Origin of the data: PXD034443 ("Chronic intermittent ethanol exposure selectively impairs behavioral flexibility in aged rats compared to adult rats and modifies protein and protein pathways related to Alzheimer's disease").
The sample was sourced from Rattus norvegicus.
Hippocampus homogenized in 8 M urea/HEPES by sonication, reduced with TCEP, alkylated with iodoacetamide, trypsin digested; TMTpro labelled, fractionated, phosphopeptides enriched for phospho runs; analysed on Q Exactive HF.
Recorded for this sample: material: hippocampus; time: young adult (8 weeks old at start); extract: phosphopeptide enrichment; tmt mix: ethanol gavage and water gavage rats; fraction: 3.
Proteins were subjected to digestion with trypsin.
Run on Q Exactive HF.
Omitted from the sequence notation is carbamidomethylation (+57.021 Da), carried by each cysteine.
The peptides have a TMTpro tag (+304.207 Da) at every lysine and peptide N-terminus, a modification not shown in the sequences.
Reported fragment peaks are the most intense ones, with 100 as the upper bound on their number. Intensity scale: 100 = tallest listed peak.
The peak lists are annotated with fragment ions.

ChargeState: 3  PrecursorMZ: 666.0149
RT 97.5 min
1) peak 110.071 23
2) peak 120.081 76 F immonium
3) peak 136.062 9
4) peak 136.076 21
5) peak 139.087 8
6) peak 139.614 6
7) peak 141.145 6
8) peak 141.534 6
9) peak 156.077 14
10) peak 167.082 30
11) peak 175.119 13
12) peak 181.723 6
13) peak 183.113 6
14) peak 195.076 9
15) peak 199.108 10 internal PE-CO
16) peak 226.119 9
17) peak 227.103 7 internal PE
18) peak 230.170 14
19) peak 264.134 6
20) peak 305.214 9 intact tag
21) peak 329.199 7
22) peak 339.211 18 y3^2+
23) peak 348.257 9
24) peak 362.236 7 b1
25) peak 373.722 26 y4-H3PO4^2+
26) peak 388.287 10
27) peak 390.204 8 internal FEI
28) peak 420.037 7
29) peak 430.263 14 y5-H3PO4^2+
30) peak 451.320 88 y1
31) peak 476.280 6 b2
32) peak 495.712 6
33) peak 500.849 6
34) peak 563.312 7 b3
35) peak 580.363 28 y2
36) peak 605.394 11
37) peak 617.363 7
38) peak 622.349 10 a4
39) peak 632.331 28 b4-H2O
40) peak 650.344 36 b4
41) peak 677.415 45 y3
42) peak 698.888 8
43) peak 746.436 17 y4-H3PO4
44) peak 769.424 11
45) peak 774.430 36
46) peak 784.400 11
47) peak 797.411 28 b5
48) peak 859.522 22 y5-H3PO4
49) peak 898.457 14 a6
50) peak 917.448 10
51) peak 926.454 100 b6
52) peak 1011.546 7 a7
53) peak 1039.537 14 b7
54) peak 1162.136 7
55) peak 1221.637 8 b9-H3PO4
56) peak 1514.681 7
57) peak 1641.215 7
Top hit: GNSSFEILS(ph)PEK
Confidence in the match: 0.99
Mods: phosphorylation on S9 | Formula: C73[13C]14H141N16[15N]4O30P | Monoisotopic mass: 1995.0211 Da | Matched intensity: 65% | Bond coverage: 10 of 11 | Order not fixed by the main ion series: L8-S9